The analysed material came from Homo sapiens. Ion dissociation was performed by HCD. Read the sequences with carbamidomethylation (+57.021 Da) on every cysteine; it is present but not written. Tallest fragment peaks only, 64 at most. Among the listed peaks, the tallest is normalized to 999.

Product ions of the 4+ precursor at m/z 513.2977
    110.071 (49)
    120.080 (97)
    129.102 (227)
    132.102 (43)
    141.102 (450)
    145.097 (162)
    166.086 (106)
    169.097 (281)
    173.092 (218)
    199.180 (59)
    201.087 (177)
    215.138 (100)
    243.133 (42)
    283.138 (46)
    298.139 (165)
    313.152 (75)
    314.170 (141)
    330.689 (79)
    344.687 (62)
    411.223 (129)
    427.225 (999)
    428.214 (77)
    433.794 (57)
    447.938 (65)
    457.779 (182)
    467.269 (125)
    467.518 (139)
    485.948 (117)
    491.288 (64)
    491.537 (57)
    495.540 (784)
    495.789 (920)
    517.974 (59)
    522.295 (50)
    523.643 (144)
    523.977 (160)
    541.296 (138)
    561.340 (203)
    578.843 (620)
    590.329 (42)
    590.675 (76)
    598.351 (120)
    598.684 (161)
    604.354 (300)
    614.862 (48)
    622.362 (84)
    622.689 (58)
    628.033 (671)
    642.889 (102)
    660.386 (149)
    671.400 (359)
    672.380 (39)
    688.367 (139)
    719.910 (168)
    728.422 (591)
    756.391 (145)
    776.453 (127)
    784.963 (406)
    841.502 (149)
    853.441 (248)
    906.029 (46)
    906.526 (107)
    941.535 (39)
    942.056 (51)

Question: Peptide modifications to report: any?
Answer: None.

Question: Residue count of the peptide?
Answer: A total of 19 residues.

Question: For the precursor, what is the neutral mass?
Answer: The expression (m/z − 1.00728) × 4 evaluates to 2049.162 Da.

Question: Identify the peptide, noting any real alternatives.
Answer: APAEILNGKEISAQIRARL, 0.99

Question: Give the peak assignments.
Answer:
132.10  y_1
141.10  a_2
169.10  b_2
173.09  int. AE-CO
201.09  int. AE
215.14  int. EI-CO
243.13  int. EI
298.14  int. PAE
314.17  int. AEI
411.22  int. PAEI
447.94  y_12^3+
457.78  y_8^2+
485.95  y_13^3+
495.54  y_18^4+
495.79  y_18^4+ iso1
523.64  y_14^3+
523.98  y_14^3+ iso1
561.34  y_15^3+
578.84  y_10^2+
604.35  y_16^3+
628.03  y_17^3+
642.89  y_11^2+
660.39  y_18^3+
671.40  y_12^2+
719.91  y_13-NH3^2+
728.42  y_13^2+
776.45  y_14-NH3^2+
784.96  y_14^2+
841.50  y_15^2+
906.03  y_16^2+